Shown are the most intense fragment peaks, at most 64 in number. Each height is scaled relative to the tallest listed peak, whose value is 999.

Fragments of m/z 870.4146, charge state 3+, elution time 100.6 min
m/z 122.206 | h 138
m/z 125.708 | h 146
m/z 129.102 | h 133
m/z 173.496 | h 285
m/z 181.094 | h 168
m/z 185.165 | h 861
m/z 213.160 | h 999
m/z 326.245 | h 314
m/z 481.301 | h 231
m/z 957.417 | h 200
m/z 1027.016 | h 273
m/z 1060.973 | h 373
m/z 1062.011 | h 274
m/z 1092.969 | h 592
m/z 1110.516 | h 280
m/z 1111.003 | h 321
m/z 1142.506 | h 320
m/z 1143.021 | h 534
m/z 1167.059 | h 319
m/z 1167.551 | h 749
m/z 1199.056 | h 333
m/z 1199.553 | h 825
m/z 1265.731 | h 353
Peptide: IVLVAEQRPDASEEDSFQWM[+15.9949]SR, 60%; or something else, 40%
Neutral mass: 2608.222 Da
Ion assignments:
185.165 a2
213.160 b2
326.245 b3
957.417 y7
1060.973 y18-CH4SO²⁺
1092.969 y18²⁺
1142.506 y19²⁺
1199.056 y20²⁺
1199.553 y20²⁺ 13C

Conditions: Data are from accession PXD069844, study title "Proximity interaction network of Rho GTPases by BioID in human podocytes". In terms of species, the sample is from Homo sapiens. Sample conditions: material: immortalized podocytes, streptavidin pulldown; treatment: BioID bait Rac1; genotype: nucleotide-free mutant. Proteins were proteolysed with trypsin. Acquisition instrument: Orbitrap Fusion.